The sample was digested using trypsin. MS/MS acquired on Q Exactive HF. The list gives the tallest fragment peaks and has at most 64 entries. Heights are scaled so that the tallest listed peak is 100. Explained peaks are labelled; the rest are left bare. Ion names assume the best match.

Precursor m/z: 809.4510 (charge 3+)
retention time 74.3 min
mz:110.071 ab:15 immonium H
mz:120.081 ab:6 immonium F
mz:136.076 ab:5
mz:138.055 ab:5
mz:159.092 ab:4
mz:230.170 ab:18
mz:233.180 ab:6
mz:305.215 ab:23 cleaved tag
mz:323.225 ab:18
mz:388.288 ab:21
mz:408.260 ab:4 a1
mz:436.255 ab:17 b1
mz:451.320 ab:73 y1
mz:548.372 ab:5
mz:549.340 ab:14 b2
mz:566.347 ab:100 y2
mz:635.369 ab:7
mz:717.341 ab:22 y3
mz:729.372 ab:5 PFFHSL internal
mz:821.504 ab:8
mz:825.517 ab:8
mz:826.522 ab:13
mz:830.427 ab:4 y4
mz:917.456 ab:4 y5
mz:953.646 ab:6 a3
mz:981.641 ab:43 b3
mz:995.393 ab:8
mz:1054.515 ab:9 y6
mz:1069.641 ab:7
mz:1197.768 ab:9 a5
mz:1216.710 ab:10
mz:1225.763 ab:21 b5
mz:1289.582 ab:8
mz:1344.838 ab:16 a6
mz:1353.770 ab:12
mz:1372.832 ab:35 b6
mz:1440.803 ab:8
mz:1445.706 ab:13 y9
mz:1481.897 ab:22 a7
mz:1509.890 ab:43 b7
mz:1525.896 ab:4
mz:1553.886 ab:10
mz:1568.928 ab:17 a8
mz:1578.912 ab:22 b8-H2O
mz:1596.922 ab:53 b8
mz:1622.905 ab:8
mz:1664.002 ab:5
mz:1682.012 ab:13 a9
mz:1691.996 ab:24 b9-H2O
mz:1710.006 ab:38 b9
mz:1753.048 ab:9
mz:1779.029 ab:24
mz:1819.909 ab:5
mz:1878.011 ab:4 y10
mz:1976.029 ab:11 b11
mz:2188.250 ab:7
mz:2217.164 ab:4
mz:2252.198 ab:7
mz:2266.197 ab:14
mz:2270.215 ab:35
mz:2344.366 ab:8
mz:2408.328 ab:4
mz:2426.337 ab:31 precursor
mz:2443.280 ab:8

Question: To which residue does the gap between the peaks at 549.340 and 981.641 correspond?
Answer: gap=432.301; residue=lysine (K) with a TMTpro tag; residue mass=432.302

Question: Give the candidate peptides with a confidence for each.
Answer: (+304.21)-MIK(+304.21)PFFHSLC(+47.98)DK(+304.21)
ID confidence: 90%
Alternatives: none close